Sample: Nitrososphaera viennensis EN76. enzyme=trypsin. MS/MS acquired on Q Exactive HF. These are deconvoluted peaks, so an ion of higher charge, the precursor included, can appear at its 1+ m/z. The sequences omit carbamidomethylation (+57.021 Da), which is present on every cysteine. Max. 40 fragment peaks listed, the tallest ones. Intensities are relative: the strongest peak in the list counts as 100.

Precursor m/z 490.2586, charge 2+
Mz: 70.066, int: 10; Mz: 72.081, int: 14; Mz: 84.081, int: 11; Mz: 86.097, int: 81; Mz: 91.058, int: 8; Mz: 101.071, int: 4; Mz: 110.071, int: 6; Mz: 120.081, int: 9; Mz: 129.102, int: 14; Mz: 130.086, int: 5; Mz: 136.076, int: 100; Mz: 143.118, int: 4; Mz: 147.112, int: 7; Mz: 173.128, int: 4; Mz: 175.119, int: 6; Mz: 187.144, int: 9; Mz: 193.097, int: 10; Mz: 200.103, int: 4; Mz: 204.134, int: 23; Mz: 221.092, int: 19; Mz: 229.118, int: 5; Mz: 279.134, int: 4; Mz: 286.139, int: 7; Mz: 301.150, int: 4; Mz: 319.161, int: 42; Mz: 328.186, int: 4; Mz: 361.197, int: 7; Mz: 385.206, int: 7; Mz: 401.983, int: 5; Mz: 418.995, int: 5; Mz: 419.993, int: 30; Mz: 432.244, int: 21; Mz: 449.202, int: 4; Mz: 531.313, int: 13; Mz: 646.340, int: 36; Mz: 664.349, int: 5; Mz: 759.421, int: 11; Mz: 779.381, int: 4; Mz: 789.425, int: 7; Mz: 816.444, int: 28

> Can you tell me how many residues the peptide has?
Number of residues: 9.

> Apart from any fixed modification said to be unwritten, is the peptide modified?
Yes, it has deamidation on N7.

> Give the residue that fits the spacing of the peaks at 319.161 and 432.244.
Between the peaks lies a gap of 113.083, matching leucine or isoleucine (L/I), for which the residue mass is 113.084.

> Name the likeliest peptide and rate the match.
YGIDVIN[+0.9840]GK
Match confidence: 0.99

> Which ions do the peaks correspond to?
* 136.076 = Imm-Y
* 86.097 = Imm-L/I
* 319.161 = y3
* 646.340 = y6
* 816.444 = y8
* 204.134 = y2
* 432.244 = y4
* 221.092 = b2
* 129.102 = y1-18
* 72.081 = Imm-V
* 531.313 = y5
* 759.421 = y7
* 84.081 = Imm-K-17
* 193.097 = a2
* 147.112 = y1
* 385.206 = GIDV internal
* 286.139 = GID internal
* 229.118 = ID internal
* 130.086 = y1-17
* 449.202 = b4
* 328.186 = IDV internal
* 301.150 = y3-18

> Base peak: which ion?
That's Imm-Y at m/z 136.076, in other words the immonium ion of tyrosine.

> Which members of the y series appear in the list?
y1, y2, y3, y4, y5, y6, y7 and y8.

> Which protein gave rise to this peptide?
Archaeal thermosome (ths4, A0A060HLU1), residues 477 to 485.

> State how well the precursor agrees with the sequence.
We calculate m/z 490.2584, so the error is +0.4 ppm.